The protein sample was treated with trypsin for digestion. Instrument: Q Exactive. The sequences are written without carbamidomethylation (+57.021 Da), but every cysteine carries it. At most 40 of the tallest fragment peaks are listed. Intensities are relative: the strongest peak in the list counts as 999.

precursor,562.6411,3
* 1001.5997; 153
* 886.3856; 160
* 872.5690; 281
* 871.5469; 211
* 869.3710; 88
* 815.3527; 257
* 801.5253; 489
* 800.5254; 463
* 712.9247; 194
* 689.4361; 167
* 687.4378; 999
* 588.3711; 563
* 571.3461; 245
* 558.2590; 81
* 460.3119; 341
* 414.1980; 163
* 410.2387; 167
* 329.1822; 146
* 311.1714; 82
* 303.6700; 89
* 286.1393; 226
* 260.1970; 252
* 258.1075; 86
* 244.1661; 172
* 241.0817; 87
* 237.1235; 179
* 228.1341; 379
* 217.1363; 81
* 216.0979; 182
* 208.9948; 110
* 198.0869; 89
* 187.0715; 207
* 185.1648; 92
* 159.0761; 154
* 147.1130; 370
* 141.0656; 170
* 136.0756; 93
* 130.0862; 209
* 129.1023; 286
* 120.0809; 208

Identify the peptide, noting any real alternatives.
1) ADVQGSQEALVQSLLK | 99%

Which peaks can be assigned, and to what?
y(1) 147.1130
y(2) 260.1970
y(4) 460.3119
y(5) 588.3711
y(6) 687.4378
y(7) 800.5254
b(2) 187.0715
b(3) 286.1393
b(4) 414.1980
b(8) 815.3527
b(9) 886.3856
y(1)-H2O 129.1023
y(1)-NH3 130.0862
y(5)-NH3 571.3461
b(9)-NH3 869.3710
a(2) 159.0761
internal SQ-H2O 198.0869
internal SQ 216.0979
internal VQ 228.1341
internal QE 258.1075
internal QSL-H2O 311.1714
internal QSL 329.1822

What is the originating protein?
Translation initiation factor IF-2 (infB, A0A0J5XBC1, Burkholderia cepacia), residues 785 to 800; the same sequence is also encoded elsewhere (other genes: 1).